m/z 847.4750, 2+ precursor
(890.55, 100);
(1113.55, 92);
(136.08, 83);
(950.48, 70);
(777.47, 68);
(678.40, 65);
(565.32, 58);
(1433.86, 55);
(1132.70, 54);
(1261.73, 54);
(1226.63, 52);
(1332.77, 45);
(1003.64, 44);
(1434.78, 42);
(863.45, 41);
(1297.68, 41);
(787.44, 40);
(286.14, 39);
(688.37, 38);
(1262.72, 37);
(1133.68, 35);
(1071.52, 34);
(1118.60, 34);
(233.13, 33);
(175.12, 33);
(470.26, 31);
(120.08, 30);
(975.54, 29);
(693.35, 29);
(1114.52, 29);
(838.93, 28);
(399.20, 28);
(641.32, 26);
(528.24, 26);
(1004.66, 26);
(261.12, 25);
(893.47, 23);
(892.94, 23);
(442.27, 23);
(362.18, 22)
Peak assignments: {"136.08": "imm. Y", "175.12": "y1", "233.13": "a2", "362.18": "b3", "528.24": "internal PTAEE", "565.32": "y5", "641.32": "internal PTAEEI", "678.40": "y6", "777.47": "y7", "890.55": "y8", "1003.64": "y9", "1132.70": "y10", "1261.73": "y11", "1332.77": "y12"}
Best hit: YPTAEEILVLGGYLR (very strong)
Molecular formula: C79H124N18O23; Precursor error: +15.8 ppm; Source protein: Phostensin (PPP1R18, Q6NYC8); Location: 506-520; Taxon: Homo sapiens; Order not shown by the fragments: Y1-T3, G11-L14

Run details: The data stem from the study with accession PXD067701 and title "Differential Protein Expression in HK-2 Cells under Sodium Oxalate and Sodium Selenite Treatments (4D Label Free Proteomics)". Sample species: Homo sapiens. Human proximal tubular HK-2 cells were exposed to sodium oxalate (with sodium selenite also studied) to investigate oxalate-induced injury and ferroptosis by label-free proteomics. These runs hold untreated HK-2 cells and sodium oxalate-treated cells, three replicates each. Urea lysis, FASP trypsin digestion; nanoLC (EASY nLC 1200, 30 cm C18, 150 min gradient) on Q Exactive HF-X, data-dependent acquisition, HCD top 60. Recorded for this sample: strain: HK-2; material: cells; treatment: sodium oxalate. Peptides were generated by digestion with trypsin. Spectra were acquired by HCD fragmentation.